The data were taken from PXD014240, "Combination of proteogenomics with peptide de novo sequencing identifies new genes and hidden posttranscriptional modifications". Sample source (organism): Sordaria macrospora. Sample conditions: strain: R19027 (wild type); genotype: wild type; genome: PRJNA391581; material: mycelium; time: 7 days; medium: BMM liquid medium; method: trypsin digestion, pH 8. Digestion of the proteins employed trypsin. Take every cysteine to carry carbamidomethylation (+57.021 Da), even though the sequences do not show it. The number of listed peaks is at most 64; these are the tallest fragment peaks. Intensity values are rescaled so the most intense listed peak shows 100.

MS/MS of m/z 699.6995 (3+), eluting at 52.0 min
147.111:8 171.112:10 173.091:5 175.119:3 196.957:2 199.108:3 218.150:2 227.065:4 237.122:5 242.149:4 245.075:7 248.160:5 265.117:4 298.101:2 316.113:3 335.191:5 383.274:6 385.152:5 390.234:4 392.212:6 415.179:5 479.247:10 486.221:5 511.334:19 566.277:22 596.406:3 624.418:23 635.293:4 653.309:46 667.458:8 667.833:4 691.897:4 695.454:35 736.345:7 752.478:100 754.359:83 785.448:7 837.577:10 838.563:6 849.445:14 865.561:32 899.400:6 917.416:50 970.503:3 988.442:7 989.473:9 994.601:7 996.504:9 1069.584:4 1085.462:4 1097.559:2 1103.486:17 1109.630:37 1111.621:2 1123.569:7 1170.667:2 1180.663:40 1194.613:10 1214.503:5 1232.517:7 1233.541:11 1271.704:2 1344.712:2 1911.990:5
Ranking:
1. RLLQLAGIEDAYTSSSGSTK, probability 0.99
Modified residues: none
Calculated mass: 2096.0750 Da
Share of listed intensity explained: 82%
Bond coverage: 17 of 19
Protein match: Small ribosomal subunit protein uS5 (SMACR_07419, A0A8S8ZMB3)
Protein positions: 196-215
Neutral mass: 2096.077 Da
Assignments: {"147.111": "y1", "171.112": "int(GI)", "227.065": "int(ED-H2O)", "237.122": "int(YT-CO)", "242.149": "int(LQ)", "245.075": "int(ED)", "248.160": "y2", "265.117": "int(YT)", "298.101": "int(EDA-H2O)", "316.113": "int(EDA)", "335.191": "y3", "383.274": "b3", "392.212": "y4", "415.179": "int(GIED)", "479.247": "y5", "486.221": "y10-NH3++", "511.334": "b4", "566.277": "y6", "624.418": "b5", "635.293": "y7-H2O", "653.309": "y7", "667.458": "a6", "695.454": "b6", "736.345": "y8-H2O", "752.478": "b7", "754.359": "y8", "865.561": "b8", "899.400": "y9-H2O", "917.416": "y9", "988.442": "y10", "994.601": "b9", "1085.462": "y11-H2O", "1103.486": "y11", "1109.630": "b10", "1180.663": "b11", "1214.503": "y12-H2O", "1232.517": "y12"}